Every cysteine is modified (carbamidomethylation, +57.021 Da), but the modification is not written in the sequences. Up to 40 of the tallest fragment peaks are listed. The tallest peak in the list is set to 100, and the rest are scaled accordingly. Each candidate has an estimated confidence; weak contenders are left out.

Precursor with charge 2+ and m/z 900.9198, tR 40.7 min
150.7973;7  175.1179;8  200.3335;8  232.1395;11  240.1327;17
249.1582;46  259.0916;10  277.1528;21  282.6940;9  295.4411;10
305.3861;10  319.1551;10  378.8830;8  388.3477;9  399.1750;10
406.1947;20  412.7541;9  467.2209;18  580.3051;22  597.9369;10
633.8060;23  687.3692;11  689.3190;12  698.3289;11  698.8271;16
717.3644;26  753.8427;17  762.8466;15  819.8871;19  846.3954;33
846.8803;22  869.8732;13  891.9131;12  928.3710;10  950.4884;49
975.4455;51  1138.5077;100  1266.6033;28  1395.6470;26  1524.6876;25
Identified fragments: 175.1179 is y1 | 467.2209 is y3 | 580.3051 is y4 | 717.3644 is y5 | 975.4455 is y7 | 1138.5077 is y8 | 1266.6033 is y9 | 633.8060 is y9++ | 1395.6470 is y10 | 698.3289 is y10++ | 1524.6876 is y11 | 762.8466 is y11++ | 277.1528 is b2 | 406.1947 is b3 | 689.3190 is y10-H2O++ | 753.8427 is y11-H2O++ | 249.1582 is a2 | 891.9131 is precursor-H2O++ | 259.0916 is int EE | 698.8271 is y10++ 13C
Peptide: YLEEKYEEHLYER 99%
Mods: none | Molecular formula: C82H117N19O27 | Calculated mass: 1799.8366 Da | Matched intensity: 64% | Cleavages seen: 9 of 12 | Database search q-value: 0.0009 | Termini: one end was not made by the enzyme | Residues whose order the peaks leave open: Y1-L2, Y11-E12

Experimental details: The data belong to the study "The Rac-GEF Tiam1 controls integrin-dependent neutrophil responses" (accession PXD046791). Sample species: Mus musculus. Conditions of this sample: material: neutrophils; treatment: fMLP; bait GST-Rac1-G15A; extract: GST-Rac1-G15A pull-down, high-pH reversed-phase fractions. Protease: trypsin. Acquisition: HCD on Orbitrap Fusion Lumos.